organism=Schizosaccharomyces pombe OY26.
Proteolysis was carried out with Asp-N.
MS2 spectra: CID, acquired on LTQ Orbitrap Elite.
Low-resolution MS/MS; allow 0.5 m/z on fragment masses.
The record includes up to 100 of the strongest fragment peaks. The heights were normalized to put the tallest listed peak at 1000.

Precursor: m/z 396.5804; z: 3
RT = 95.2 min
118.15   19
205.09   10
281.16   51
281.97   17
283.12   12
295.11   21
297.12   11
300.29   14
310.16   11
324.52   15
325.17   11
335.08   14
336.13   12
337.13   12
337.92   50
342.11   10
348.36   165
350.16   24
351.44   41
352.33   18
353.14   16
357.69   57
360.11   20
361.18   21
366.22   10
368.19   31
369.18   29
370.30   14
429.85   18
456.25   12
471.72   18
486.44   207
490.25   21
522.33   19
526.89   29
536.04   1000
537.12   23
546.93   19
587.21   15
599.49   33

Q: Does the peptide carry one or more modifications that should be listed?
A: No.

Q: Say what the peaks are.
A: 599.49 y5; 295.11 b5^2; 536.04 b9^2; 526.89 b9-H2O^2; 486.44 y4 or b8^2

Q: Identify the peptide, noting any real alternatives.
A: DGRLFIRLVV
ID confidence: 99%

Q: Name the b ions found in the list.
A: b5 and b9.

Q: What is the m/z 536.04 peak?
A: Ion: b9^2. m/z: 536.04. Corresponds to the first 9 residues (DGRLFIRLV), charge 2+.

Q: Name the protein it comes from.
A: Uncharacterized helicase C694.02 (SPAC694.02, Q9P7T8), residues 326 to 335.

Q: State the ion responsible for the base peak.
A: The peak at m/z 536.04 is assigned to b9^2, which represents the first 9 residues (DGRLFIRLV), charge 2+.